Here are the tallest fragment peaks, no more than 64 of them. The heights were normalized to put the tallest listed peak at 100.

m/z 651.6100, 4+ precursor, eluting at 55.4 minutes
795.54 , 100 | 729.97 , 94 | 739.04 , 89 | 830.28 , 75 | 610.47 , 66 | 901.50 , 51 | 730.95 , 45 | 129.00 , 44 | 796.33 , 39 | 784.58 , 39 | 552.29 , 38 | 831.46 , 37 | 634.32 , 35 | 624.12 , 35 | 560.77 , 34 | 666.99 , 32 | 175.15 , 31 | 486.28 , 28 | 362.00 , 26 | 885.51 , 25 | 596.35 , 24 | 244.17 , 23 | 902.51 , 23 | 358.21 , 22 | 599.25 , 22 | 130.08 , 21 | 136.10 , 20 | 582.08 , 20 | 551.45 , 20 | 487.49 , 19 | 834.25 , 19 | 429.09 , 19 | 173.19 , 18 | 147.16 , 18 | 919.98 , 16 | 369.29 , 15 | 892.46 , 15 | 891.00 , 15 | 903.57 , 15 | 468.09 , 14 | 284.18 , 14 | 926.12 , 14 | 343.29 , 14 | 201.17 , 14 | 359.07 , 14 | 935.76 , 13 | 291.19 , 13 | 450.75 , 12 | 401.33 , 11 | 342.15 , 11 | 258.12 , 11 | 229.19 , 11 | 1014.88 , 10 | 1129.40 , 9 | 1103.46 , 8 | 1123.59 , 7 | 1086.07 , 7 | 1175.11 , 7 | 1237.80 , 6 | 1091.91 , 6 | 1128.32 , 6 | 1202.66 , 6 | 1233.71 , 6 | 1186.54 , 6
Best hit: KPQDLAAAHSTVISGLIAGSSIQNPK (confident, 99%)
Chemical formula: C113H191N33O37 | Error: +1.2 ppm | Cleavages seen: 11 of 25 | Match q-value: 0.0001 | Organism: Xenopus laevis | Precursor neutral mass: 2602.411 Da
Peak annotations: 147.16 y1, 244.17 y2, 358.21 y3, 486.28 y4, 599.25 y5, 830.28 y8, 901.50 y9, 560.77 b11(2+), 610.47 b12(2+), 666.99 b13(2+), 739.04 b15(2+), 1123.59 b23(2+), 1103.46 b11-NH3, 1202.66 b12-NH3, 729.97 b15-H2O(2+), 795.54 b16(2+) or b8, 831.46 y8 M+1, 902.51 y9 M+1

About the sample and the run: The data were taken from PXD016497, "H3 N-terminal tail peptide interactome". Taxonomy: Xenopus laevis. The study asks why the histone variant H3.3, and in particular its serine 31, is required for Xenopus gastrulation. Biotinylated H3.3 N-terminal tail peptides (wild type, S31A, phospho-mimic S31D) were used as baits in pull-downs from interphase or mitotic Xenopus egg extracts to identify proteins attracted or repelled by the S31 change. Sample details: material: egg extract; extract: biotinylated H3.3 N-terminal tail peptide pull-down, streptavidin beads. The protease used was trypsin. MS/MS on Orbitrap Fusion, fragmentation by HCD. Expect fragment mass errors of up to 0.5 m/z.